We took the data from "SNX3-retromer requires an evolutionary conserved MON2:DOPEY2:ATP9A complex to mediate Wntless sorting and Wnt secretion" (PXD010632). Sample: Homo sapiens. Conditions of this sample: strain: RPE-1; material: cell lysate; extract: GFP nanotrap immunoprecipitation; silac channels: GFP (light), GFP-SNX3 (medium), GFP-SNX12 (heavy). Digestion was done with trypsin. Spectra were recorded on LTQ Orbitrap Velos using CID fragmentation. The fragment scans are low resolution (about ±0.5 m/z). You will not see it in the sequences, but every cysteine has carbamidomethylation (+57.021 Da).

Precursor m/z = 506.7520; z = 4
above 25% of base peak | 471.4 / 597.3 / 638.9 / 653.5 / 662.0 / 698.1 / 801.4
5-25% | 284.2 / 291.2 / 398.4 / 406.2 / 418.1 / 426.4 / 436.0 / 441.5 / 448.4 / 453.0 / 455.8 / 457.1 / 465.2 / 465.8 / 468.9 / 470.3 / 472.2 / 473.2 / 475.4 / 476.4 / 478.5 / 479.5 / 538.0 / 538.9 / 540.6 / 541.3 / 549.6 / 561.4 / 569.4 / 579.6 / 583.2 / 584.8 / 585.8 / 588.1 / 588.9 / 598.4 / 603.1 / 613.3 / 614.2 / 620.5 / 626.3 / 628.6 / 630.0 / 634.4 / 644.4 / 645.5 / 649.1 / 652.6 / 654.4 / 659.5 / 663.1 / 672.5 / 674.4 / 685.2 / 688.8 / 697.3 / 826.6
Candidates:
1. WGEEEAELNK[+8.0142]NFYDK[+8.0142]K[+8.0142]	very high
Molecular formula: C72[13C]18H130N16[15N]6O30
Calculated monoisotopic mass: 2022.9749 Da
Backbone bonds with an ion: 6 of 15
Protein match: Cysteine--tRNA ligase, cytoplasmic (CARS1, P49589)
Taxon: Homo sapiens
Measured neutral mass: 2022.979 Da
Stretches of unproven order: W1-E3, E4-A6, L8-F12
Peak assignments: {"y2": 291.2, "y3": 406.2, "y4": 569.4, "y9 2+": 597.3, "y10 2+": 662.0, "y13 2+": 826.6}